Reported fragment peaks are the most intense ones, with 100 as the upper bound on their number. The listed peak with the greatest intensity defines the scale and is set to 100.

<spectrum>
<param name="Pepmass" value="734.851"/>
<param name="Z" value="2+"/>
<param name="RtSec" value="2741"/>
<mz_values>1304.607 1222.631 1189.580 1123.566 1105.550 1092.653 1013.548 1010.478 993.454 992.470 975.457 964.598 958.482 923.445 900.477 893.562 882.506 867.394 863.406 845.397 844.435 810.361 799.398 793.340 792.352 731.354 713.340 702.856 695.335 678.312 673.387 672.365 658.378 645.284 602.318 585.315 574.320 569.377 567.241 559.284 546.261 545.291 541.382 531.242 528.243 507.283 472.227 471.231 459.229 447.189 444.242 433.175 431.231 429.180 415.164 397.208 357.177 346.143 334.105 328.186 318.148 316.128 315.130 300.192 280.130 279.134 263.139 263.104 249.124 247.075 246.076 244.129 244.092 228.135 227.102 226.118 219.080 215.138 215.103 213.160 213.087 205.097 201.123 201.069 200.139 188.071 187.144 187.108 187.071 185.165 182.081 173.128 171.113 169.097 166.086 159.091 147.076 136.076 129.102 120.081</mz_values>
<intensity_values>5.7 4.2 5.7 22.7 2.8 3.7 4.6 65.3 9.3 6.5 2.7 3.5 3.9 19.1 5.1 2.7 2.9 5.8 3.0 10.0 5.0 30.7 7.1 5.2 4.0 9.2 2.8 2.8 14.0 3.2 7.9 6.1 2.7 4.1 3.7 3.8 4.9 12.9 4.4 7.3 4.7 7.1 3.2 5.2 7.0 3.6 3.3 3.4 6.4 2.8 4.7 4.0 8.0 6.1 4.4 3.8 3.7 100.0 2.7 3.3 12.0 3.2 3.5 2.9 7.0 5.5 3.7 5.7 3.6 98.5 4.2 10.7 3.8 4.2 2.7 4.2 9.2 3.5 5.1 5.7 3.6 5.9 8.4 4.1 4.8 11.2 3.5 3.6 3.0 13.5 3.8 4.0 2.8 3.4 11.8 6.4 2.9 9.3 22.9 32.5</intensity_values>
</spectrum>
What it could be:
  MDVISIDKTGENF, near certain, 99%
Modifications: none
Protein's organism: Homo sapiens
Precursor neutral mass: 1467.687 Da
Stretches of unproven order: M1-D2, T9-E11
Annotation: 166.086 (y1+ +F), 280.130 (y2+ +N), 567.241 (y5+ +TGE), 695.335 (y6+ +K), 810.361 (y7+ +D), 923.445 (y8+ +I), 1010.478 (y9+ +S), 1123.566 (y10+ +I), 1222.631 (y11+ +V), 247.075 (b2+ +MD), 346.143 (b3+ +V), 459.229 (b4+ +I), 546.261 (b5+ +S), 1189.580 (b11+), 263.104 (y2-NH3+), 678.312 (y6-NH3+), 792.352 (y7-H2O+), 793.340 (y7-NH3+), 992.470 (y9-H2O+), 993.454 (y9-NH3+), 1105.550 (y10-H2O+), 528.243 (b5-H2O+), 219.080 (a2+), 318.148 (a3+), 431.231 (a4+), 173.128 (internal IS-CO), 185.165 (internal VI-CO), 187.071 (internal GE), 187.108 (internal DV-CO), 201.123 (internal IS), 213.160 (internal VI), 215.103 (internal DV), 244.092 (internal EN), 244.129 (internal DK), 300.192 (internal VIS), 328.186 (internal DVI), 444.242 (internal SIDK), 120.081 (imm F)

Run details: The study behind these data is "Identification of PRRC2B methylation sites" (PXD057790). The sample originates from Homo sapiens. Sample details: strain: HEK 293T; extract: chymotrypsin digest. Cleaved with chymotrypsin. The measurements used Q Exactive as the mass spectrometer and HCD for fragmentation.